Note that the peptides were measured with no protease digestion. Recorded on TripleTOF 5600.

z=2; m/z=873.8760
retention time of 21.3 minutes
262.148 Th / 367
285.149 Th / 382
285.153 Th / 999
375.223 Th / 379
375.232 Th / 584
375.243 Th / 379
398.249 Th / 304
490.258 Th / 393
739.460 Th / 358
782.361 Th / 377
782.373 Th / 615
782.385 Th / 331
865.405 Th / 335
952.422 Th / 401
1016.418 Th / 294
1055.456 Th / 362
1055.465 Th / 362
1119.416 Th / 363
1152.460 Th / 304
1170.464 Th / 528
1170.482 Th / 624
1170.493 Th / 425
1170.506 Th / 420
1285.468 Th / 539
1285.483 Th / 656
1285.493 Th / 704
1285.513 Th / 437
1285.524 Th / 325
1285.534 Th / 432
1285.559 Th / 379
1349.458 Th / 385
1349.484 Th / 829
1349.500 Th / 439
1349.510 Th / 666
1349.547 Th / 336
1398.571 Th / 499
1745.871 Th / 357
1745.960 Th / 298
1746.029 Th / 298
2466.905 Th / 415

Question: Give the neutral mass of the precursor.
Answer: The neutral mass is 1745.737 Da, from (m/z − 1.00728) × 2.

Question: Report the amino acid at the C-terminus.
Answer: R, that is, arginine.

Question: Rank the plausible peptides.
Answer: GLNLDDCSM[Oxidation]YEDISR
P(correct): 99%

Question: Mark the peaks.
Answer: 262.148 (y2), 375.232 (y3), 490.258 (y4), 782.373 (y6), 1016.418 (y8), 1119.416 (y9), 1349.500 (y11), 285.153 (b3), 1170.464 (y10-CH4SO), 1285.493 (y11-CH4SO), 1398.571 (y12-CH4SO)

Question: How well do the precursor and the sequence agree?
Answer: The error is +7.9 ppm relative to the theoretical m/z of 873.8691.

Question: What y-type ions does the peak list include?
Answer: y2, y3, y4, y6, y8, y9 and y11.

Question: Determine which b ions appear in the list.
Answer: b3.

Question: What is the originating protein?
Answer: B-cell antigen receptor complex-associated protein alpha chain (CD79A, P11912), residues 190 to 204.